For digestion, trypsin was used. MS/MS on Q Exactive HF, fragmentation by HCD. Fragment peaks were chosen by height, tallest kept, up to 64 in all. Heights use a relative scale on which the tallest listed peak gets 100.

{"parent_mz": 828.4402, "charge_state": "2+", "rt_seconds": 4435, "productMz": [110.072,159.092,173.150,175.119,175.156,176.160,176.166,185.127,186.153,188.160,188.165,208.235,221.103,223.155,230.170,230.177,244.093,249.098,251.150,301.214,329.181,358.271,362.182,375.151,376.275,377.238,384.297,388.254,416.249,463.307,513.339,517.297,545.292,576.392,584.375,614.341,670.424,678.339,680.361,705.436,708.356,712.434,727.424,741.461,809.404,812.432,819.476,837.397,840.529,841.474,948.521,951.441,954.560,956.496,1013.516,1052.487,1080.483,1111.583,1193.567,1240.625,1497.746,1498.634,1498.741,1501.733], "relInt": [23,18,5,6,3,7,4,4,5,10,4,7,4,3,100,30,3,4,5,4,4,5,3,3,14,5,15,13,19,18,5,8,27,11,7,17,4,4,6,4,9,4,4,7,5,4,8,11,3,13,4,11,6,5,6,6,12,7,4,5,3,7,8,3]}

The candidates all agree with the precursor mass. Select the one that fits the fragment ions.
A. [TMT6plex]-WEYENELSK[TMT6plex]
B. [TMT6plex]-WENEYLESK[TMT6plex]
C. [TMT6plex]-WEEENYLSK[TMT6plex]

A. Ion types: b and y; matched: 15 for A, 9 for B and 9 for C.

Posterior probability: 99%
Ions assigned: 159.092 imm. W, 230.170 cleaved tag, 376.275 y1, 388.254 a1, 416.249 b1, 463.307 y2, 517.297 a2, 545.292 b2, 576.392 y3, 680.361 a3, 705.436 y4, 708.356 b3, 809.404 a4, 819.476 y5, 837.397 b4, 948.521 y6, 951.441 b5, 1052.487 a6, 1080.483 b6, 1111.583 y7, 1193.567 b7, 1240.625 y8